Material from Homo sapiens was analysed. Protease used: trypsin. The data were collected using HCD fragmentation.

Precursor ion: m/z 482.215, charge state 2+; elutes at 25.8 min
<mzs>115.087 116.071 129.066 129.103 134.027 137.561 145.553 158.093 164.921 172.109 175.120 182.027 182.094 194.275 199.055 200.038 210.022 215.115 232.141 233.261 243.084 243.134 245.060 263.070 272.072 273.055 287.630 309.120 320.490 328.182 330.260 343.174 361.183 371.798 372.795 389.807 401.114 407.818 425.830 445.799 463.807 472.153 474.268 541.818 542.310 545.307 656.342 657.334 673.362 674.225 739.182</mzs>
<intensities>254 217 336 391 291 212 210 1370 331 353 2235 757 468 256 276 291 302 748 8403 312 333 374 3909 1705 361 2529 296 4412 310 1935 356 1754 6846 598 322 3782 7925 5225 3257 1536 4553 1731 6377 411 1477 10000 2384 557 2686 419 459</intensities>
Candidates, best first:
  EC(cam)Q(deam)ALEGR (0.99)
Formula: C37H62N12O16S
Calculated monoisotopic mass: 962.4127 Da
Cleavages seen: 5 of 7
Protein match: NF-kappa-B essential modulator (IKBKG, Q9Y6K9)
Protein positions: 166-173
Taxon: Homo sapiens
Order not shown by the fragments: E1-Q3
Fragment assignments: 158.093 [y1-NH3], 175.120 [y1], 215.115 [y2-NH3], 232.141 [y2], 243.134 [internal LE], 272.072 [b2-H2O], 343.174 [y3-H2O], 361.183 [y3], 401.114 [b3-H2O], 472.153 [b4-H2O], 474.268 [y4], 545.307 [y5], 656.342 [y6-H2O]